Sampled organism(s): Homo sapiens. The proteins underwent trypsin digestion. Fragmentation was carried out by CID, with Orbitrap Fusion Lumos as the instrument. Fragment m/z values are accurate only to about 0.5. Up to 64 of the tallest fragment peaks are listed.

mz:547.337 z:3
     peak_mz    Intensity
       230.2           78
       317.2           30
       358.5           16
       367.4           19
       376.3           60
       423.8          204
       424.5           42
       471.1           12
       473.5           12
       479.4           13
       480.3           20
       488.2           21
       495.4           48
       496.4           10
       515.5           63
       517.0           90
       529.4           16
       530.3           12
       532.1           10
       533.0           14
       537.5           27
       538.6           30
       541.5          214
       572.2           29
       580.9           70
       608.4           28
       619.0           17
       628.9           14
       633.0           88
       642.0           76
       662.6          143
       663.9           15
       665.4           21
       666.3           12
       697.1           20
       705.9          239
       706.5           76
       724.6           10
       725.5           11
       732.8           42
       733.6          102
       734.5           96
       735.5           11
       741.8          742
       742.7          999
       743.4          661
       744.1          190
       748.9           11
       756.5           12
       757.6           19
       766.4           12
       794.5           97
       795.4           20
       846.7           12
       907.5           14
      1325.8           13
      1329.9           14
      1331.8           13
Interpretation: (tmt)-SYQGELK(tmt)K(tmt) 0.99
Modified residues: a TMT 6/10/11-plex tag on the N-terminus, a TMT 6/10/11-plex tag on K7 and a TMT 6/10/11-plex tag on K8 | Molecular formula: C66[13C]12H129N14[15N]3O20 | Theoretical neutral mass: 1638.9913 Da | Cleavages seen: 7 of 7 | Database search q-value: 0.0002 | Protein's organism: Homo sapiens
Fragment ions: b1 = 317.2, y1 = 376.3, y3++ = 423.8, y4++ = 488.2, y5++ = 517.0, precursor-H2O+++ = 541.5, y6++ = 580.9, b3 = 608.4, b7++ = 633.0, y7++ = 662.6, b4 = 665.4, b4 M+1 = 666.3, y2 = 733.6, b5 = 794.5, b5 M+1 = 795.4